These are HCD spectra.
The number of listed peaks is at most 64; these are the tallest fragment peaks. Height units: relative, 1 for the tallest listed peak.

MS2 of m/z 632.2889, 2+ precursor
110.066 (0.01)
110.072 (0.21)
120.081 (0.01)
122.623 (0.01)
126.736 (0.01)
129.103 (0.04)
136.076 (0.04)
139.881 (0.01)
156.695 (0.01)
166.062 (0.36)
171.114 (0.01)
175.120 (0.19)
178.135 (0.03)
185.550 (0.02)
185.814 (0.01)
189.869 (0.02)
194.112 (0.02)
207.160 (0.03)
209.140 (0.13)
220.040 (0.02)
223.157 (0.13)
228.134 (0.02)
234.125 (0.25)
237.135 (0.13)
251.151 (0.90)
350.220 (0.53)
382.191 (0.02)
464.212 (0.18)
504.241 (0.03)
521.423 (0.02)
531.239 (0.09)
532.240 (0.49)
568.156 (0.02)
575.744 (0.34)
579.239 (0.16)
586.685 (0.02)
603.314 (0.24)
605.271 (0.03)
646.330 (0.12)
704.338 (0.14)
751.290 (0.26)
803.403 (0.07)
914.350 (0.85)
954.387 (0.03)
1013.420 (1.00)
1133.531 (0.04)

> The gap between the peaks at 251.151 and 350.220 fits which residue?
The difference is 99.069, which corresponds to valine (V), residue mass 99.068.

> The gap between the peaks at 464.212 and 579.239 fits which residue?
The spacing of 115.027 matches aspartate (D), whose residue mass is 115.027.

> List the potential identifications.
IHVYGDDSSDR
Confidence in the match: very high

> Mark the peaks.
m/z 1013.420: y9
m/z 251.151: b2
m/z 914.350: y8
m/z 350.220: b3
m/z 575.744: y10²⁺
m/z 751.290: y7
m/z 110.072: imm. H
m/z 175.120: y1
m/z 464.212: y4
m/z 579.239: y5
m/z 223.157: a2
m/z 209.140: int. HV-CO
m/z 237.135: int. HV
m/z 136.076: imm. Y